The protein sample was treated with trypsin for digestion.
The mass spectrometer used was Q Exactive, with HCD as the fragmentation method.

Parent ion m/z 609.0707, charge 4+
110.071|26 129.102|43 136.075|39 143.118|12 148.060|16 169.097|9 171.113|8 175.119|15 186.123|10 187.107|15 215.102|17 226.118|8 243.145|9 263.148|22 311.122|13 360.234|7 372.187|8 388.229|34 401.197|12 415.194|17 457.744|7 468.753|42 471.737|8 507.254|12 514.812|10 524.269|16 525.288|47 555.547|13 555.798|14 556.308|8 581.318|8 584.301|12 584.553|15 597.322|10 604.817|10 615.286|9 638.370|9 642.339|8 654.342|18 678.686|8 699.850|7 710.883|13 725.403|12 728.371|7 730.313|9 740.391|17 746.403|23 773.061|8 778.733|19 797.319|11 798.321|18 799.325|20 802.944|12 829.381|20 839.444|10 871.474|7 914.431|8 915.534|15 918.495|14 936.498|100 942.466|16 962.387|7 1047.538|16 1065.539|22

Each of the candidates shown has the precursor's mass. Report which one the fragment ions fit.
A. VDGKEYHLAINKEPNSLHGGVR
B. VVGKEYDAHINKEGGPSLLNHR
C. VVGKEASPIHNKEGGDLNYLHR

A, VDGKEYHLAINKEPNSLHGGVR. Tally of matched b and y ions: 26 for A, 2 for B and 2 for C.

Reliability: secure, 99%
Peaks accounted for: 110.071 imm H, 136.075 imm Y, 175.119 y1, 186.123 int GK, 187.107 a2, 215.102 b2, 243.145 int NK, 263.148 y5²⁺, 372.187 int NKE, 388.229 y4, 415.194 b7²⁺, 468.753 y9²⁺, 471.737 b8²⁺, 507.254 b9²⁺, 524.269 y10-H2O²⁺, 525.288 y5, 555.547 y20⁴⁺, 555.798 y20⁴⁺ iso1, 581.318 y16³⁺, 584.301 y21⁴⁺, 584.553 y21⁴⁺ iso1, 597.322 y11²⁺, 604.817 precursor-NH3⁴⁺, 638.370 y6, 654.342 y12²⁺, 678.686 y18³⁺, 710.883 y13²⁺, 725.403 y7, 740.391 y20³⁺, 746.403 y14²⁺, 778.733 y21³⁺, 802.944 y15²⁺, 829.381 b7, 839.444 y8, 871.474 y16²⁺, 918.495 y9-H2O, 936.498 y9, 942.466 b8, 1047.538 y10-H2O, 1065.539 y10